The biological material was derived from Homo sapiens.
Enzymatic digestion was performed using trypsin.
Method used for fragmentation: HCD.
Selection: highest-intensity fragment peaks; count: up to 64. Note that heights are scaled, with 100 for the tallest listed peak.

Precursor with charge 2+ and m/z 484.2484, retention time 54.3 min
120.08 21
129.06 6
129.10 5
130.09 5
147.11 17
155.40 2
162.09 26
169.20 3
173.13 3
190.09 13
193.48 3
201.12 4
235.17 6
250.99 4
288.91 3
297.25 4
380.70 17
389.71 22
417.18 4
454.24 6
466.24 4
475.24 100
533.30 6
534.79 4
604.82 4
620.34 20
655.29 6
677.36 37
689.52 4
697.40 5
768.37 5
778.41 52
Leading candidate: [Acetyl]-FTGSSWIK
Probability: 0.99
Molecular formula: C46H66N10O13 | Monoisotopic mass: 966.4811 Da | Error: +1.2 ppm | Matched intensity: 82% | Source protein: Protein kinase C-binding protein NELL2 (NELL2, Q99435) | Protein positions: 782-789 | Taxon: Homo sapiens | Residues whose order the peaks leave open: S5-I7
Annotation: immonium F (120.08), y1-H2O (129.10), y1-NH3 (130.09), y1 (147.11), a1 (162.09), b1 (190.09), y7-H2O^2 (380.70), y7^2 (389.71), b4-H2O (417.18), parent-H2O^2 (475.24), y4 (533.30), y5 (620.34), y6 (677.36), y7 (778.41)